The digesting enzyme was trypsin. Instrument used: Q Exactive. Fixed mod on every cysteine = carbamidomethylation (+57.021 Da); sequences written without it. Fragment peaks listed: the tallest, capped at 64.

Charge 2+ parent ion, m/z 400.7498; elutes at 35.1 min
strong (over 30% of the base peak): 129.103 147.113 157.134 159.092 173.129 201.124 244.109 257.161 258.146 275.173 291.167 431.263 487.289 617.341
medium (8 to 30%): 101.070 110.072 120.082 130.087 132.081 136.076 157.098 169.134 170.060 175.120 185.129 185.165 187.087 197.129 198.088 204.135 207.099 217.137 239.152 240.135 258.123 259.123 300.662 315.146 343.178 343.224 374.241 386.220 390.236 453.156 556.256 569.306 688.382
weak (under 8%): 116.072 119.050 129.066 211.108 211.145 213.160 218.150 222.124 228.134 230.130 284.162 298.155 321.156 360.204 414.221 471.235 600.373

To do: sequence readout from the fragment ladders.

The precursor at m/z 400.7498, charge 2+, has a neutral mass of 799.485 Da.

y series, C-terminal residue first, counted from water plus a proton (19.018):
y1 147.113: +128.095 = K
y2 204.135: +57.022 = G
y3 291.167: +87.032 = S
y4 390.236: +99.069 = V
y5 487.289: +97.053 = P
y6 600.373: +113.084 = L/I
Gap between the last y ion and the whole peptide (MH+): 200.12 = perhaps L/I + S, or T + V (order unknown)

These singly charged ions give only part of the sequence: [200.12 Da]LPVSGK. I and L are not distinguished.

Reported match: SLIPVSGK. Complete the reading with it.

200.12 = SL (calculated 200.116)
Its calculated mass is 799.480 Da, and the precursor gives 799.485.

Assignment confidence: confident
Ion assignments: 129.10 y1-18 | 130.09 y1-17 | 147.11 y1 | 173.13 a2 | 201.12 b2 | 204.14 y2 | 284.16 internal PVS | 291.17 y3 | 390.24 y4 | 487.29 y5 | 600.37 y6
Likely also present: IAWGVQK (2+, m/z 401.24): 185.13 b2 | 275.17 y2 | 374.24 y3 | 431.26 y4 | 617.34 y5 | 688.38 y6